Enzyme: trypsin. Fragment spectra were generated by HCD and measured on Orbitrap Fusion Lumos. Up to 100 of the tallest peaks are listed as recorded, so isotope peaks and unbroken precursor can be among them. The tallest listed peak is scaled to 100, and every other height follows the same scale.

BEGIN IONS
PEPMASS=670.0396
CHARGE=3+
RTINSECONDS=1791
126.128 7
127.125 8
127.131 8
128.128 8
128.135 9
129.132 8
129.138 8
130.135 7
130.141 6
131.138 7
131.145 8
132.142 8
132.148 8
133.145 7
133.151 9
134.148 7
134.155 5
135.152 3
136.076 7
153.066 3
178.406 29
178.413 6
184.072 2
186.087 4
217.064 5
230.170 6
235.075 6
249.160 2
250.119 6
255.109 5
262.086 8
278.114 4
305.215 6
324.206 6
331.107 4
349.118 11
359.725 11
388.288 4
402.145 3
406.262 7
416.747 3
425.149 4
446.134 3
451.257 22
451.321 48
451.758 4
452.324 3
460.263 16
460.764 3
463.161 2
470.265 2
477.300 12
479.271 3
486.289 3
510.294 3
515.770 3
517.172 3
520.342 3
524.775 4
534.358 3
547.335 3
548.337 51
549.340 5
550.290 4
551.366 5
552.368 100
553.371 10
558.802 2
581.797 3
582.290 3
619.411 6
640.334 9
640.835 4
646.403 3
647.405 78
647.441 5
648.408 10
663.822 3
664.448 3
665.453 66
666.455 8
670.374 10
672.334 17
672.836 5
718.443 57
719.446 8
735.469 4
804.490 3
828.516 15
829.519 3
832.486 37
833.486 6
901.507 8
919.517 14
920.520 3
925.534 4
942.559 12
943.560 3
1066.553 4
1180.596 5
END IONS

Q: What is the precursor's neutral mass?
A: 2007.097 Da. Working: subtract the proton mass 1.00728 from the m/z, then multiply by 3.

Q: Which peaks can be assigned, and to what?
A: 451.321 y1, 552.368 y2, 665.453 y3, 828.516 y4, 942.559 y5, 406.262 b1, 477.300 b2, 548.337 b3, 647.405 b4, 718.443 b5, 832.486 b6, 919.517 b7, 1066.553 b8, 1180.596 b9, 534.358 y2-H2O, 647.441 y3-H2O, 925.534 y5-NH3, 901.507 b7-H2O, 520.342 a3, 619.411 a4, 804.490 a6, 186.087 int AN, 217.064 int SM[Oxidation]-H2O, 235.075 int SM[Oxidation], 250.119 int NY-CO, 262.086 int M[Oxidation]N, 278.114 int NY, 331.107 int NSM[Oxidation]-H2O, 349.118 int NSM[Oxidation], 425.149 int M[Oxidation]NY, 463.161 int NSM[Oxidation]N, 136.076 Y immonium, 305.215 tag ion, 126.128 tag reporter, 127.125 tag reporter, 127.131 tag reporter, 128.128 tag reporter, 128.135 tag reporter, 129.132 tag reporter, 129.138 tag reporter, 130.135 tag reporter, 130.141 tag reporter, 131.138 tag reporter, 131.145 tag reporter, 132.142 tag reporter, 132.148 tag reporter, 133.145 tag reporter, 133.151 tag reporter, 134.148 tag reporter, 134.155 tag reporter, 135.152 tag reporter, 452.324 y1 iso1, 549.340 b3 iso1, 553.371 y2 iso1, 648.408 b4 iso1, 666.455 y3 iso1, 719.446 b5 iso1, 829.519 y4 iso1, 833.486 b6 iso1, 920.520 b7 iso1, 943.560 y5 iso1

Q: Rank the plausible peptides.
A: [TMTpro]-TAAVANSM[Oxidation]NYLTK[TMTpro]
Confidence: 99%
Other contenders: none

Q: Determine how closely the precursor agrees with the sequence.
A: m/z (calc) = 670.0391; error = +0.7 ppm.

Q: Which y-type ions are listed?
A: y1, y2, y3, y4 and y5.